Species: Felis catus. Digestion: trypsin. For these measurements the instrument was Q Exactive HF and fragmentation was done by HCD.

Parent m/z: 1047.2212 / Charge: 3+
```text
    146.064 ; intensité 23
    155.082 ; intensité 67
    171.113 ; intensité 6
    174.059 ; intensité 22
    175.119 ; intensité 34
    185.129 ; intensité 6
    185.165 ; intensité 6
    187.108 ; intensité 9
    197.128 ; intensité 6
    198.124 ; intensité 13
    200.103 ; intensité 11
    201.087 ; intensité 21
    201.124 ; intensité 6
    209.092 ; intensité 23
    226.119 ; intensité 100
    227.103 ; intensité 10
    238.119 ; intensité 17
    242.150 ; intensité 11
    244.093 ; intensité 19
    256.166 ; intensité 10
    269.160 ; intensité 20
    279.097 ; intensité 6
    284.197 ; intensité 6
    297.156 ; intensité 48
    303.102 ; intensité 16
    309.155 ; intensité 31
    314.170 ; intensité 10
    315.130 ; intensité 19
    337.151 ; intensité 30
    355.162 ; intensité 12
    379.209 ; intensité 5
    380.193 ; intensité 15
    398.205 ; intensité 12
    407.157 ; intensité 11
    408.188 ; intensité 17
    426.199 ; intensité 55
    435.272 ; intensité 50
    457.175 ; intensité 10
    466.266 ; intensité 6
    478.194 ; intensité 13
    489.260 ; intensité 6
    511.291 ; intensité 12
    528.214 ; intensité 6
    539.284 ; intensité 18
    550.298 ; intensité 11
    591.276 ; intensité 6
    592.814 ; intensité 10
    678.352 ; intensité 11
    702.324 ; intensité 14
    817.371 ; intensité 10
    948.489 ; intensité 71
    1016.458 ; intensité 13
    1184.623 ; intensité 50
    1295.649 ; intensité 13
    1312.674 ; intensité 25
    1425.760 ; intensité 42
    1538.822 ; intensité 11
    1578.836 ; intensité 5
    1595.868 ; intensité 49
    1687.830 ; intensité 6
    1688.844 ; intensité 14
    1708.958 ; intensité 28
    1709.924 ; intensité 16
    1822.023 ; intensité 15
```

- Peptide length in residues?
  28 residues long.

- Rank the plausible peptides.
  (ac)-MEPGAAELYDQALLGILQHVGNVQDFLR, 90%

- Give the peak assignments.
  175.119,y1
435.272,y3
550.298,y4
678.352,y5
948.489,y8
1184.623,y10
592.814,y10++
1312.674,y11
1425.760,y12
1595.868,y14
1708.958,y15
1822.023,y16
174.059,b1
303.102,b2
457.175,b4
528.214,b5
1295.649,b24++
1578.836,y14-NH3
146.064,a1
200.103,internal-GAA
226.119,internal-PGA
284.197,internal-LLG
297.156,internal-PGAA
314.170,internal-AEL
315.130,internal-DQA
355.162,internal-EPGA
379.209,internal-LQH
407.157,internal-YDQ
426.199,internal-PGAAE
478.194,internal-YDQA
539.284,internal-PGAAEL

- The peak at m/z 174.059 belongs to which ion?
  The ion b1 accounts for m/z 174.059: the first residue (M), charge 1+.

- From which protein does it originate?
  CS domain-containing protein (NUDCD3, A0ABI7XQ63), residues 1 to 28.